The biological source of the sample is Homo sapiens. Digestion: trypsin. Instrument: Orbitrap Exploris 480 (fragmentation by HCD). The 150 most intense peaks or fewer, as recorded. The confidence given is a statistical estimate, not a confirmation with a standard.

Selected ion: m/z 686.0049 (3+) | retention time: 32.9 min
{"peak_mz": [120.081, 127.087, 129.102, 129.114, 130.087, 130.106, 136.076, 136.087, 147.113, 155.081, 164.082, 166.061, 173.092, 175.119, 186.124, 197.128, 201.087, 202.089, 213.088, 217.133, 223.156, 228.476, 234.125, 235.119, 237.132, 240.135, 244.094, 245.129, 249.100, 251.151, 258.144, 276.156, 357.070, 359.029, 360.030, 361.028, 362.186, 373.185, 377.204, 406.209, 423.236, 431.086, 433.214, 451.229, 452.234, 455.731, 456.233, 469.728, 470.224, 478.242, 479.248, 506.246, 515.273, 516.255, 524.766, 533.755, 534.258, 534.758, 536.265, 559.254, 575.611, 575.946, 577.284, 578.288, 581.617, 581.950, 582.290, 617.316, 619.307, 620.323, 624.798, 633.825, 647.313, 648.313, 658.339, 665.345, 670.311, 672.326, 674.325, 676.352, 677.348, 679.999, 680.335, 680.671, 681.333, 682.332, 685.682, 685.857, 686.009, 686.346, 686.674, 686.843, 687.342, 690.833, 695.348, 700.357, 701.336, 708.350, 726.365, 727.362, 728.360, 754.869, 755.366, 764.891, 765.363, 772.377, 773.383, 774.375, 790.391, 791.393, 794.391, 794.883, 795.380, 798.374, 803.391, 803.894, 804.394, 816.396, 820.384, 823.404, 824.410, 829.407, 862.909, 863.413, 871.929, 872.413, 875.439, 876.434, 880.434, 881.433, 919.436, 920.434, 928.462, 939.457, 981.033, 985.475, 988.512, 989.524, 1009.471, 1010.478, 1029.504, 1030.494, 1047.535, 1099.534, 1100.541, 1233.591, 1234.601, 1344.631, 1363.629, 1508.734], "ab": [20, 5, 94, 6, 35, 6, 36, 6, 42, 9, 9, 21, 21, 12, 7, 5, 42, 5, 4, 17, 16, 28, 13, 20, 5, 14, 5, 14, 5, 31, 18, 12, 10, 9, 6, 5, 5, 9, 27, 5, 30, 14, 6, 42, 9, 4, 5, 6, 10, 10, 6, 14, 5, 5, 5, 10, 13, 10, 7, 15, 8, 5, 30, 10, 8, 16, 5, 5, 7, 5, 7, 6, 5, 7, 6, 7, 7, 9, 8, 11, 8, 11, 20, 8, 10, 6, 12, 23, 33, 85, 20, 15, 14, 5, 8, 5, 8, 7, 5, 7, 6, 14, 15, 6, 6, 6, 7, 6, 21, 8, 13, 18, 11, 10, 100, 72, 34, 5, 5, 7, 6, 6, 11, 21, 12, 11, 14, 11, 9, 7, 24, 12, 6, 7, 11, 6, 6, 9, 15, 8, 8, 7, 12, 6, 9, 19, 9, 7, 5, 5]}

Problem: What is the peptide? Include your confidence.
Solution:
- AEIHPFQGEKENVAETEK, probability 0.99

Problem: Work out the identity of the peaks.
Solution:
- Imm-F, 120.08
- y1-H2O, 129.10
- y1-NH3, 130.09
- y1-H2O+i, 130.11
- y1, 147.11
- a2, 173.09
- b2, 201.09
- b2+i, 202.09
- int PF-CO, 217.13
- int IH-CO, 223.16
- int HP, 235.12
- int EN, 244.09
- int PF, 245.13
- int IH, 251.15
- y2-H2O, 258.14
- y2, 276.16
- int PFQ, 373.19
- y3, 377.20
- a4, 423.24
- b4-H2O, 433.21
- b4, 451.23
- b4+i, 452.23
- y4, 506.25
- int PFQGE, 559.25
- y5, 577.28
- y5+i, 578.29
- y15(3+), 581.62
- y15(3+)+i, 581.95
- y16(3+), 619.31
- b11-H2O(2+), 624.80
- y6-H2O, 658.34
- y12-H2O(2+), 672.33
- y6, 676.35
- precursor-H2O(3+), 680.00
- precursor-NH3(3+), 680.34
- precursor-NH3(3+)+i, 680.67
- precursor(3+), 686.01
- int PFQGEK, 687.34
- b12(2+), 690.83
- b6, 695.35
- y13(2+), 754.87
- y13(2+)+i, 755.37
- y7-H2O, 772.38
- y7, 790.39
- y7+i, 791.39
- y14-H2O(2+), 794.39
- y14-NH3(2+), 794.88
- y14-NH3(2+)+i, 795.38
- y14(2+), 803.39
- y14(2+)+i, 803.89
- y14(2+)+2i, 804.39
- b7, 823.40
- b7+i, 824.41
- y15-H2O(2+), 862.91
- b8-NH3, 863.41
- y15(2+), 871.93
- b8, 880.43
- b8+i, 881.43
- y8, 919.44
- y8+i, 920.43
- y16(2+), 928.46
- b9, 1009.47
- b9+i, 1010.48
- y9-NH3, 1030.49
- y9, 1047.54
- y11, 1233.59
- y11+i, 1234.60
- y12-NH3, 1344.63
- b12-NH3, 1363.63
- y13, 1508.73